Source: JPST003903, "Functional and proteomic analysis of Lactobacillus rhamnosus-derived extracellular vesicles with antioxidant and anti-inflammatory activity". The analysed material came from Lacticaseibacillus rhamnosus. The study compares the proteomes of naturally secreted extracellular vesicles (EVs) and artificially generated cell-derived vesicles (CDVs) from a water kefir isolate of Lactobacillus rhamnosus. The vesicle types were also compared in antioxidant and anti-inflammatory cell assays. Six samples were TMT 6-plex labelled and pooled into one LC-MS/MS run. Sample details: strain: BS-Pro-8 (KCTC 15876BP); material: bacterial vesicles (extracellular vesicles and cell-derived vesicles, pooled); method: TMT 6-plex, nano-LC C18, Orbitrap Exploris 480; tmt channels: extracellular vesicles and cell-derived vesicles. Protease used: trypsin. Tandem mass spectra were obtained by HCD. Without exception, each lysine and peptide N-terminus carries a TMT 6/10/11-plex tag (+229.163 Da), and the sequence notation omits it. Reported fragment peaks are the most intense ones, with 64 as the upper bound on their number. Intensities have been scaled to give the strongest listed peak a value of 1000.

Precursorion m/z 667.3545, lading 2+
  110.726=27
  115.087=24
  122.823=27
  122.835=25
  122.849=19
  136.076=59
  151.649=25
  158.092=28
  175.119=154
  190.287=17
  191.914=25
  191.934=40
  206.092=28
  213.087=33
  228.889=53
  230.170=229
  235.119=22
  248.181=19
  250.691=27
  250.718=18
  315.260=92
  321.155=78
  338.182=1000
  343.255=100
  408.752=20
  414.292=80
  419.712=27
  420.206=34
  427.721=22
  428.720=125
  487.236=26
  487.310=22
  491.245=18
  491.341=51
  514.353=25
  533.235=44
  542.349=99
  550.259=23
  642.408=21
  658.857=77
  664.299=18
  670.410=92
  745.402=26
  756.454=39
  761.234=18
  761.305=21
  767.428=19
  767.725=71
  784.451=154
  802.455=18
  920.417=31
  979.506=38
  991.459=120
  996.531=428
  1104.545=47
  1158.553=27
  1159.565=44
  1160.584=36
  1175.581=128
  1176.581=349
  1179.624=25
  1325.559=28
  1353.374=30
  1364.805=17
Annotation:
* 175.119 = y1
* 338.182 = y2
* 550.259 = y4
* 664.299 = y5
* 920.417 = y7
* 991.459 = y8
* 343.255 = b1
* 414.292 = b2
* 542.349 = b3
* 670.410 = b4
* 784.451 = b5
* 996.531 = b7
* 158.092 = y1-NH3
* 321.155 = y2-NH3
* 533.235 = y4-NH3
* 767.428 = b5-NH3
* 979.506 = b7-NH3
* 315.260 = a1
* 514.353 = a3
* 756.454 = a5
* 213.087 = internal PD
* 136.076 = immonium Y
* 230.170 = intact tag
Hits:
* LAQQNPDYR (confidence 99%)
Modified residues: only the fixed ones
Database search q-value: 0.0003
Precursor neutral mass: 1332.694 Da
Order not shown by the fragments: P6-D7